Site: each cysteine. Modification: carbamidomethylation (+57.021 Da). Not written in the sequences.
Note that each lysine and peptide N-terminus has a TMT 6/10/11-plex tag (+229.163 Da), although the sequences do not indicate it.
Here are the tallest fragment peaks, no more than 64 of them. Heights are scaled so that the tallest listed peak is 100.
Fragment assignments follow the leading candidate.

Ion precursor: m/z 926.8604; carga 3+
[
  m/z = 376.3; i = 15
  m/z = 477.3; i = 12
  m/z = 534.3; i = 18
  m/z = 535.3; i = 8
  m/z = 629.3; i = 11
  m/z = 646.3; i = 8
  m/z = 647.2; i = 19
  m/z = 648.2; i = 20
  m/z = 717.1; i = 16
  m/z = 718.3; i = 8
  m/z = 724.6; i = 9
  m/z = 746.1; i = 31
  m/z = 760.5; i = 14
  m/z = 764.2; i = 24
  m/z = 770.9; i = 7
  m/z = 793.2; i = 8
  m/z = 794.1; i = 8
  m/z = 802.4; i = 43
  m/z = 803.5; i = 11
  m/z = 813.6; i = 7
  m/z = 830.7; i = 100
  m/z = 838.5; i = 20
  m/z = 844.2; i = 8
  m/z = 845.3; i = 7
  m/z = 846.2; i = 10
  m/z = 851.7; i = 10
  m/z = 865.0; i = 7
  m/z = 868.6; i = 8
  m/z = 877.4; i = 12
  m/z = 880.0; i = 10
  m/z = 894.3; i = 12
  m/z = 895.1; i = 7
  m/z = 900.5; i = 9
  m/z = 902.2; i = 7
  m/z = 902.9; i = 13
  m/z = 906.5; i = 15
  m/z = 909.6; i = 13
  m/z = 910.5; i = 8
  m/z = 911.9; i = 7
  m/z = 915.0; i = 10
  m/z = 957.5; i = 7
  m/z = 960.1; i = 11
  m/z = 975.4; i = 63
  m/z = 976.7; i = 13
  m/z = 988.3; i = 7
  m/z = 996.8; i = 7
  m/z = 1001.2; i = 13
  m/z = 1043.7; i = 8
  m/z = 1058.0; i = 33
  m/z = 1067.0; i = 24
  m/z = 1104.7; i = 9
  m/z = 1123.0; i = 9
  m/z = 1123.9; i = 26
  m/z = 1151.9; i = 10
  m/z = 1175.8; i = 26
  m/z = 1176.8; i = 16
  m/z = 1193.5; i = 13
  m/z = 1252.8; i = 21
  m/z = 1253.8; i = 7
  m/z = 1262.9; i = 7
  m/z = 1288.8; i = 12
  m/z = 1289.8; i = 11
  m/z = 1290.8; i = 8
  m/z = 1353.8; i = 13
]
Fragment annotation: 376.3 -> y1, 477.3 -> y2, 534.3 -> y3, 647.2 -> y4, 760.5 -> y5, 1104.7 -> y8, 1175.8 -> y9, 1288.8 -> y10, 764.2 -> y12^2, 1123.9 -> y19^2, 646.3 -> b4, 830.7 -> b6, 1252.8 -> b10, 1353.8 -> b11, 746.1 -> b12^2, 802.4 -> b13^2, 902.9 -> b15^2, 1123.0 -> b19^2, 1151.9 -> b20^2, 957.5 -> y7-18, 909.6 -> b7-18, 1001.2 -> b17-18^2, 629.3 -> y4-18 or b4-17, 975.4 -> y7 or y16^2, 1067.0 -> y18^2 or b18^2, 535.3 -> y3 13C, 910.5 -> b7-18 13C, 1176.8 -> y9 13C, 1253.8 -> b10 13C, 1289.8 -> y10 13C
Putative IDs:
- DTSLALPPLN(+0.98)THLAENTILGTK	90%
Elemental formula: C118[13C]8H210N28[15N]2O39 | Theoretical neutral mass: 2777.5581 Da | Share of listed intensity explained: 63% | Bond coverage: 14 of 21 | Neutral mass: 2777.559 Da | Order taken from the database: D1-S3, A5-L6, P7-N10, N16-T17

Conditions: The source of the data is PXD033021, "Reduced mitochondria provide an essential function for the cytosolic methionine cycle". The sample analysed here came from Paratrimastix pyriformis. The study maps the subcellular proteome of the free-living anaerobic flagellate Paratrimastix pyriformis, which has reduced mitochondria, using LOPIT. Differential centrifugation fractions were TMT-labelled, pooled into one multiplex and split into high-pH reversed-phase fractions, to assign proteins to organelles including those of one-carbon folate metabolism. Experimental condition: material: cells; tmt channels: differential centrifugation subcellular fractions (LOPIT). Protein cleavage by trypsin. Run on Orbitrap Fusion, fragmented with CID. MS2 resolution: low (0.5 m/z tolerance).